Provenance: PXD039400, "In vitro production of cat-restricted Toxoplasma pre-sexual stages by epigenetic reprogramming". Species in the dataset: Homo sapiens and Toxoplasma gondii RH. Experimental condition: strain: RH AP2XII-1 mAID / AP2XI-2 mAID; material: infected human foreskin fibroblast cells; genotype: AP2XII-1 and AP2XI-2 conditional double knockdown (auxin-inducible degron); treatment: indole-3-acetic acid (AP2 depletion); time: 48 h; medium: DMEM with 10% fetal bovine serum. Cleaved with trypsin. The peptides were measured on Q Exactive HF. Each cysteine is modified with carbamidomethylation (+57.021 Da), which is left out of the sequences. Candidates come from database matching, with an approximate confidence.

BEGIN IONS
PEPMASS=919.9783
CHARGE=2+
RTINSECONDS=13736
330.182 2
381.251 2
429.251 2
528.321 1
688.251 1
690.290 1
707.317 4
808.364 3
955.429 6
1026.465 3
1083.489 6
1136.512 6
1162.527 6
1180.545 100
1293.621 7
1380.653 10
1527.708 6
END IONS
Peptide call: VVIFSLPGAFTPTCSSR
Probability correct: 0.99
Other candidates: -
Mods: only the fixed ones; Calculated monoisotopic mass: 1837.9397 Da; Mass error: +1.3 ppm; Bond coverage: 9 of 16; From protein: Peroxiredoxin family protein/glutaredoxin,putative (BN1205_033835, A0A125YPC3); Organism: Toxoplasma gondii; Observed mass: 1837.942 Da
Peak identities:
528.32: b5-H2O
690.29: y6-NH3
707.32: y6
808.36: y7
955.43: y8
1026.47: y9
1083.49: y10
1162.53: y11-H2O
1180.55: y11
1293.62: y12
1380.65: y13
1527.71: y14